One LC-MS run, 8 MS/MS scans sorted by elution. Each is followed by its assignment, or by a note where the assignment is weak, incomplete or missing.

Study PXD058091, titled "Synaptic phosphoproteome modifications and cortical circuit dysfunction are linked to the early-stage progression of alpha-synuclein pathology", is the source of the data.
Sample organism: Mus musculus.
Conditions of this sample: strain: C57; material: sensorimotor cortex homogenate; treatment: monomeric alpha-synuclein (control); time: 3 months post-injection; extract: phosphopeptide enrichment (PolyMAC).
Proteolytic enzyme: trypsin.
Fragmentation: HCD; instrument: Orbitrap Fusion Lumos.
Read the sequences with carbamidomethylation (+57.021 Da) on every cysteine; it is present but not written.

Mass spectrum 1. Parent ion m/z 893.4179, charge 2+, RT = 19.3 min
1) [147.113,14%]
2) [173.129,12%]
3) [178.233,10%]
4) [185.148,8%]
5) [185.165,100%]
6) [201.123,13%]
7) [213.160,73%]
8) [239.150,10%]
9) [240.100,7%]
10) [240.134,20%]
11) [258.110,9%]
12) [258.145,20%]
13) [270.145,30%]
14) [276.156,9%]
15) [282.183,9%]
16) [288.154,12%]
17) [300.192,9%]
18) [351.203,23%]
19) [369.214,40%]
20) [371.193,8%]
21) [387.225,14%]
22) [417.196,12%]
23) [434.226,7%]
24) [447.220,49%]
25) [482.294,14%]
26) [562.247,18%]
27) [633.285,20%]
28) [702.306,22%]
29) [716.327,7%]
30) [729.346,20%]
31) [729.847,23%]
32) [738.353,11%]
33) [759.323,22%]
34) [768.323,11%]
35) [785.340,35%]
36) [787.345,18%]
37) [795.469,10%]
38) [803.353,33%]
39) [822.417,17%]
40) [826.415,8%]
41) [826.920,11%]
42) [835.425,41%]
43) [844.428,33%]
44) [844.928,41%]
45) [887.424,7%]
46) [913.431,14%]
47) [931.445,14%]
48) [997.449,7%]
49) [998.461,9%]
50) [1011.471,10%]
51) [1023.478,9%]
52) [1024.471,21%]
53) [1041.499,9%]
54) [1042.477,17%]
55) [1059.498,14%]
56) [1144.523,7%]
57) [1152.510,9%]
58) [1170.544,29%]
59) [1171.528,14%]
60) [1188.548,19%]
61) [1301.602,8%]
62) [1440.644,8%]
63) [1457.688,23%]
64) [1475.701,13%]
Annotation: y1 (147.113), y2 (276.156), y4 (447.220), y5 (562.247), y6 (633.285), y14^2 (787.345), b2 (213.160), b3 (300.192), b4 (387.225), y2-H2O (258.145), y7-H3PO4 (702.306), y8-H3PO4 (803.353), y9-H3PO4 (931.445), y11-H3PO4 (1188.548), y14-H3PO4 (1475.701), y14-H3PO4^2 (738.353), b3-H2O (282.183), b4-H2O (369.214), b5-H2O (482.294), a2 (185.165), p-H3PO4^2 (844.428), IS-CO internal (173.129), IS internal (201.123), EQ-H2O internal (240.100), EQ internal (258.110), ISS-H2O internal (270.145), ISS internal (288.154), IEQ internal (371.193), SSIE internal (417.196), p-H3PO4^2 13C (844.928)
Top hit: VISSIEQKTS[+79.9663]ADGNEK - very likely, 90%; VISSIEQKT[+79.9663]SADGNEK - long shot, 10%
Same sequence; the site is what is uncertain.
Formula: C70H121N20O32P
Bond coverage: 8 of 15

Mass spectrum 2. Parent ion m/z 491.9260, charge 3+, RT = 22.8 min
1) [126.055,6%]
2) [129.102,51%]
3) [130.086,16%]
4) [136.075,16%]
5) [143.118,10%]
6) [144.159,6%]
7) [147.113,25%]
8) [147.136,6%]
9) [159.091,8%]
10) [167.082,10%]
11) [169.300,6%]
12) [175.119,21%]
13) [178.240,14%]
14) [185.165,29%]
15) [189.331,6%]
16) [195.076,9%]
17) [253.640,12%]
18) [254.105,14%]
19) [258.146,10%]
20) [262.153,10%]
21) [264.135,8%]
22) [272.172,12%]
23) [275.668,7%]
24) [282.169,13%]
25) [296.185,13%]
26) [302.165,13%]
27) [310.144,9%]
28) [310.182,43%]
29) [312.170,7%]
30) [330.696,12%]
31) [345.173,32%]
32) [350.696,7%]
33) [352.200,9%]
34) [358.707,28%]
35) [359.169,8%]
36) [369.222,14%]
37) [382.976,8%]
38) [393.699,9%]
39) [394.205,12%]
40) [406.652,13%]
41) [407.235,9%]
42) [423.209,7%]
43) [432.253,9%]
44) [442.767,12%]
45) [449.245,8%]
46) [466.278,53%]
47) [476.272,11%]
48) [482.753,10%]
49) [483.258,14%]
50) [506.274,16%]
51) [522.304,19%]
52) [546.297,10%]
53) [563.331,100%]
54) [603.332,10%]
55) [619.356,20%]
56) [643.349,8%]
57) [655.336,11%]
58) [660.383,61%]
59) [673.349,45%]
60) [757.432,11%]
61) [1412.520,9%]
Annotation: y1 (175.119), y2 (272.172), y3 (369.222), y4 (466.278), y5 (563.331), y5^2 (282.169), y6 (660.383), y6^2 (330.696), y7 (757.432), y9^2 (476.272), b7^2 (359.169), y3-NH3 (352.200), b6-H3PO4 (522.304), b7-H3PO4 (619.356), b7-H3PO4^2 (310.182), b8-H3PO4^2 (358.707), b9-H3PO4^2 (407.235), a2 (143.118)
Top hit: IGGKS[+79.9663]PPPPPPPPR - near certain, 99%
Formula: C65H105N18O19P
Bond coverage: 8 of 13
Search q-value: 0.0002

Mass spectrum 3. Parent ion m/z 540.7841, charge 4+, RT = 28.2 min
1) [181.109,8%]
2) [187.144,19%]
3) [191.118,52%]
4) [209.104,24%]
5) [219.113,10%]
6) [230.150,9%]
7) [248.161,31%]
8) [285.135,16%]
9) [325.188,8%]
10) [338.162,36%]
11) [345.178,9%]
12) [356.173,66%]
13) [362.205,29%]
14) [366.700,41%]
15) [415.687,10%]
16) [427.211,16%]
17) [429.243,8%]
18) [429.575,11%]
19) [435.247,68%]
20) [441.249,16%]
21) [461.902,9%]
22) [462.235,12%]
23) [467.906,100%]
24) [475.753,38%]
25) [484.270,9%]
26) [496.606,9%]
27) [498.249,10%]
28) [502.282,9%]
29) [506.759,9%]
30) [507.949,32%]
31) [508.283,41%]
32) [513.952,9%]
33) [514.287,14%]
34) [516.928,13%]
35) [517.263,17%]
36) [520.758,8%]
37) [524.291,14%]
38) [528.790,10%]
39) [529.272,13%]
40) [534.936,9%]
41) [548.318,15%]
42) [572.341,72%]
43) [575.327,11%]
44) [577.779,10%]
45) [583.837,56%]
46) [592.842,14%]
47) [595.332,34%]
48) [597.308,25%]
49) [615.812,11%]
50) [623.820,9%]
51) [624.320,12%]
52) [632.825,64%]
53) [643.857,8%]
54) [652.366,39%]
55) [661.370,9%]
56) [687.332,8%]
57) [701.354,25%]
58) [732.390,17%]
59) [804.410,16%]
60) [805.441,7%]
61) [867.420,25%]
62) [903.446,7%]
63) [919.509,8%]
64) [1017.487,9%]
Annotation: y13^3 (517.263), b2 (219.113), b3 (356.173), b4 (427.211), b5 (498.249), b8^2 (441.249), y10-NH3^2 (548.318), b3-H2O (338.162), b9-H3PO4^2 (475.753), a2 (191.118)
Top hit: AFHAALRNS[+79.9663]PINTKNQAVK - very likely, 90%
Formula: C91H151N30O29P
Bond coverage: 6 of 18
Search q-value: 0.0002

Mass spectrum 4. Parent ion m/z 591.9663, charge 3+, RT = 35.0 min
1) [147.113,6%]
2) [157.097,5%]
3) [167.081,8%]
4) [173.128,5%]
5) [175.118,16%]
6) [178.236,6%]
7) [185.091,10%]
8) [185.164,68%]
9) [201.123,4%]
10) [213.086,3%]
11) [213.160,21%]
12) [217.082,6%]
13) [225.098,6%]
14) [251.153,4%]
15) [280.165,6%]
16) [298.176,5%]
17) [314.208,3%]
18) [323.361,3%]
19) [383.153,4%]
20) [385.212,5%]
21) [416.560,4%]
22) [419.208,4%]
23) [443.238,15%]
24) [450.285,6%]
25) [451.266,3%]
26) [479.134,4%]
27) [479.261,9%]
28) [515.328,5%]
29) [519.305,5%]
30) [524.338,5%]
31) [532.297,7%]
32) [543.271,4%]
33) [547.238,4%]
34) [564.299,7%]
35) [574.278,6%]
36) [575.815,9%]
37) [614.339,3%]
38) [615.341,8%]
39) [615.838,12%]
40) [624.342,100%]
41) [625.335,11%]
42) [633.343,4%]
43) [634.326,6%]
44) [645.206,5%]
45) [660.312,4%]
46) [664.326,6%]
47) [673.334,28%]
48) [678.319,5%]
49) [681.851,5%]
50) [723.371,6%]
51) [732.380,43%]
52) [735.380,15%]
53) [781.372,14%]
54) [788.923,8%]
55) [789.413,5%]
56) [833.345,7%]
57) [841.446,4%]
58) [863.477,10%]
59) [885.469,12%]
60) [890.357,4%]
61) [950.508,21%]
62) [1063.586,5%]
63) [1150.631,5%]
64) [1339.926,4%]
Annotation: y1 (175.118), y3 (450.285), y6 (833.345), y11^2 (673.334), y13^2 (781.372), b2 (213.160), b3 (314.208), y4-H3PO4 (519.305), y5-H3PO4 (634.326), y6-H3PO4 (735.380), y7-H3PO4 (863.477), y8-H3PO4 (950.508), y9-H3PO4 (1063.586), y9-H3PO4^2 (532.297), y10-H3PO4 (1150.631), y10-H3PO4^2 (575.815), y11-H3PO4^2 (624.342), y11-H2O^2 (664.326), y12-H3PO4^2 (681.851), y13-H3PO4^2 (732.380), y14-H3PO4^2 (788.923), a2 (185.164), PS-CO internal (157.097), PS-H2O internal (167.081), SL-CO internal (173.128), PS internal (185.091), SL internal (201.123), DP internal (213.086), TD internal (217.082), PSL-H2O internal (280.165), PSL internal (298.176)
Top hit: VITDPSLSKTDS[+79.9663]FKR - near certain, 98%
Formula: C74H125N20O28P
Bond coverage: 6 of 14

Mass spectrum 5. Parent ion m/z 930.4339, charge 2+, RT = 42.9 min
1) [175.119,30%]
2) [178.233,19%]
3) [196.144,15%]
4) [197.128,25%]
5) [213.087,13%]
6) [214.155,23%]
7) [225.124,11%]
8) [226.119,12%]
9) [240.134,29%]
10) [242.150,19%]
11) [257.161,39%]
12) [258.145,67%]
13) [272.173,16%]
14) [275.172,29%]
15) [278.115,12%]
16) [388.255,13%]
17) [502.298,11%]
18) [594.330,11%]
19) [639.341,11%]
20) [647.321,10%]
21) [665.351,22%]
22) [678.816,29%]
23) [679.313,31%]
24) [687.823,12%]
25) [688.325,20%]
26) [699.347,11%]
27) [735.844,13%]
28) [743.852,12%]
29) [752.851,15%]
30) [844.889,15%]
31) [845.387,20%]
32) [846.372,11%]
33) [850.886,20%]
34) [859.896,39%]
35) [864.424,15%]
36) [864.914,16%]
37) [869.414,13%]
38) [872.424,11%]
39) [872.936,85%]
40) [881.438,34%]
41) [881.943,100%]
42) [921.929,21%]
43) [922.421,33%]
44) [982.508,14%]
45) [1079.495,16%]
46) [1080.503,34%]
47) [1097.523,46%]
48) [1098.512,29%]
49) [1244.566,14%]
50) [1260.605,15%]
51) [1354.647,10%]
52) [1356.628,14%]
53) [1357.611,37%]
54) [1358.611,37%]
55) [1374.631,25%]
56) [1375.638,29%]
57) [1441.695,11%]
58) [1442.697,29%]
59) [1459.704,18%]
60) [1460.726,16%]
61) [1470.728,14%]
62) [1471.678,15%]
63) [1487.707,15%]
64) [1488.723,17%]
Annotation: y2 (275.172), y3 (388.255), y4 (502.298), y5 (665.351), y11 (1374.631), y11^2 (687.823), b2 (242.150), b6 (699.347), y2-H2O (257.161), y2-NH3 (258.145), y11-H2O (1356.628), y11-NH3 (1357.611), y11-H2O^2 (678.816), y11-NH3^2 (679.313), b2-NH3 (225.124), b9-H3PO4 (982.508), b10-H3PO4 (1097.523), b13-H3PO4 (1487.707), a2 (214.155), p-H3PO4^2 (881.438), p-NH3^2 (921.929), y11^2 13C (688.325), y11-NH3 13C (1358.611), y11 13C (1375.638)
Top hit: QLEDGRTLS[+79.9663]DYNIQK - toss-up, 55%; QLEDGRT[+79.9663]LSDYNIQK - toss-up, 40%
Same sequence; the site is what is uncertain.

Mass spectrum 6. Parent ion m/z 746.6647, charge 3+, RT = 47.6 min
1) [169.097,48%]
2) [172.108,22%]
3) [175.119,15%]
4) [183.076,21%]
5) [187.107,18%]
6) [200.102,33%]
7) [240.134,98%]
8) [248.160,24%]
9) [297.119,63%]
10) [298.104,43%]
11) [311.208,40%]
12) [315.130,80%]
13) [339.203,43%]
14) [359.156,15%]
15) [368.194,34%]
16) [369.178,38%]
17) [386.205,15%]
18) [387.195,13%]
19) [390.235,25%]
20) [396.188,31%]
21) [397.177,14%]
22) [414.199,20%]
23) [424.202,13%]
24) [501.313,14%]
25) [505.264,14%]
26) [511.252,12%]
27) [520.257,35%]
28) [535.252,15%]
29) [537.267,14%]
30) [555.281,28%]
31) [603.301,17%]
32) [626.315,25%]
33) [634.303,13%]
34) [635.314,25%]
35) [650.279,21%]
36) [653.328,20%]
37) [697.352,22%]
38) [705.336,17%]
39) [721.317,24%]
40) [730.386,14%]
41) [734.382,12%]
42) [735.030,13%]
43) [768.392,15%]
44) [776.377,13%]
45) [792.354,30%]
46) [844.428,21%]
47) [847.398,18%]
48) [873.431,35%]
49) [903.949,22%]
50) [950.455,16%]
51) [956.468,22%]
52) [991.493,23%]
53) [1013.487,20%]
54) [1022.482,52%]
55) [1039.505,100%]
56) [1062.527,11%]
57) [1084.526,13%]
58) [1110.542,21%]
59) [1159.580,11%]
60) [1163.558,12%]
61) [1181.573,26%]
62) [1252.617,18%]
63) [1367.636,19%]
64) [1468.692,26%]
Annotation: y1 (175.119), y4 (501.313), y6 (730.386), y7 (844.428), y8 (991.493), y9 (1062.527), y10 (1159.580), y12^2 (721.317), b3 (387.195), y7-NH3^2 (414.199)
Top hit: ETRHSWDS[+79.9663]PAFNNDVVQR - toss-up, 60%; ETRHS[+79.9663]WDSPAFNNDVVQR - long shot, 20%; ET[+79.9663]RHSWDSPAFNNDVVQR - long shot, 5%
Same sequence; the site is what is uncertain.

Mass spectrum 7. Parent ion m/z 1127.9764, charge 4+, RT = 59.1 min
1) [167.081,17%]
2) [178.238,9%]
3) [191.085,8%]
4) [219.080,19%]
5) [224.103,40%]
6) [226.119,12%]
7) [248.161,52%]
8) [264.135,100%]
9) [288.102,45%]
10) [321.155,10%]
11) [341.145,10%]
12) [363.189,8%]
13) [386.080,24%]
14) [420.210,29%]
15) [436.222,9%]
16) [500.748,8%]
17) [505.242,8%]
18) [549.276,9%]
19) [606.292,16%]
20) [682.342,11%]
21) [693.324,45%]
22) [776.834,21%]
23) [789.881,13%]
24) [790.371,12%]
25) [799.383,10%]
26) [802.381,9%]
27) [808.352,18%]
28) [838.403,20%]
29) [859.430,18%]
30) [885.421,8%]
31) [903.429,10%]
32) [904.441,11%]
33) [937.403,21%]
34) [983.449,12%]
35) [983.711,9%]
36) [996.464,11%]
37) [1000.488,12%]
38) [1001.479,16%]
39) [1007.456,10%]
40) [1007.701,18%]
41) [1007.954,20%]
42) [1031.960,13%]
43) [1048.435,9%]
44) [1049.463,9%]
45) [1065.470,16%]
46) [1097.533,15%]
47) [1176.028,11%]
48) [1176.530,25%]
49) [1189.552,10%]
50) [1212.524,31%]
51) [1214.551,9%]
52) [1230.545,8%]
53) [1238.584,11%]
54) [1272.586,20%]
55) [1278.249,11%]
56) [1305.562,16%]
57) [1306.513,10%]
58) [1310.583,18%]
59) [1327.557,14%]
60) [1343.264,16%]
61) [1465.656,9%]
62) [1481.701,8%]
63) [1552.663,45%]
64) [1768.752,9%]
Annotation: y2 (248.161), y3 (363.189), y4 (420.210), y5 (606.292), y6 (693.324), y7 (808.352), y8 (937.403), y10 (1212.524), y11 (1327.557), y13 (1552.663), y13^2 (776.834), y15 (1768.752), y20^2 (1176.028), y35^3 (1310.583), b2 (219.080), b3 (386.080), y9-NH3 (1048.435), b3-H3PO4 (288.102), b16-H3PO4 (1481.701), a2 (191.085), PQ internal (226.119), PQD internal (341.145), PPPSG internal (436.222), y20^2 13C (1176.530)
Top hit: M[+15.9949]AS[+79.9663]PPPSGPPSAAHTPFHQS[+79.9663]PVEEKSEPQDFQEDSWGDTK - toss-up, 50%; M[+15.9949]AS[+79.9663]PPPSGPPSAAHT[+79.9663]PFHQSPVEEKSEPQDFQEDSWGDTK - long shot, 20%; M[+15.9949]AS[+79.9663]PPPS[+79.9663]GPPSAAHTPFHQSPVEEKSEPQDFQEDSWGDTK - long shot, 10%; M[+15.9949]AS[+79.9663]PPPSGPPS[+79.9663]AAHTPFHQSPVEEKSEPQDFQEDSWGDTK - long shot, 5%
Same sequence; the site is what is uncertain.

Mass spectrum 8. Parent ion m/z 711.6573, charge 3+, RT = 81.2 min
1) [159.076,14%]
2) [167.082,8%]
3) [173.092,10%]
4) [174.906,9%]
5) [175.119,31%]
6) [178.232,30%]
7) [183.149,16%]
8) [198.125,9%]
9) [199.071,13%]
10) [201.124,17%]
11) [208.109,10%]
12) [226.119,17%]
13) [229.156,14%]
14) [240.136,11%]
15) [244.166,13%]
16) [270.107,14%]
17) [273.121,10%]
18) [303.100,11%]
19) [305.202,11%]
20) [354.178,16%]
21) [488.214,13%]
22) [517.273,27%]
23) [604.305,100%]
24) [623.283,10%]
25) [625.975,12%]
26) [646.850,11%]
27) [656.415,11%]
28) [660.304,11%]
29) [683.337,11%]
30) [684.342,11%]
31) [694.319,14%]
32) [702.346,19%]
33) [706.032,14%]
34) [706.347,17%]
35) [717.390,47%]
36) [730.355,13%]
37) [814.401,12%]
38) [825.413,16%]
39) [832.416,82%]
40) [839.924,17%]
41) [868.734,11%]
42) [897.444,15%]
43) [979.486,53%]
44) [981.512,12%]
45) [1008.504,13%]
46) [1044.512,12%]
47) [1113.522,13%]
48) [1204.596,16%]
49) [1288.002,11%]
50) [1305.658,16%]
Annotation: y1 (175.119), y4 (517.273), y5 (604.305), y6 (717.390), y7 (832.416), y8 (979.486), y10^2 (623.283), b2 (159.076), b4 (273.121), y7-H2O (814.401), y11-H3PO4 (1204.596), b5-H2O (354.178), TA internal (173.092), IS internal (201.124)
Top hit: GTGGVDTAATGS[+79.9663]VFDISNLDR - very likely, 90%; GTGGVDTAAT[+79.9663]GSVFDISNLDR - long shot, 5%
Same sequence; the site is what is uncertain.
Formula: C85H138N25O37P
Bond coverage: 9 of 20
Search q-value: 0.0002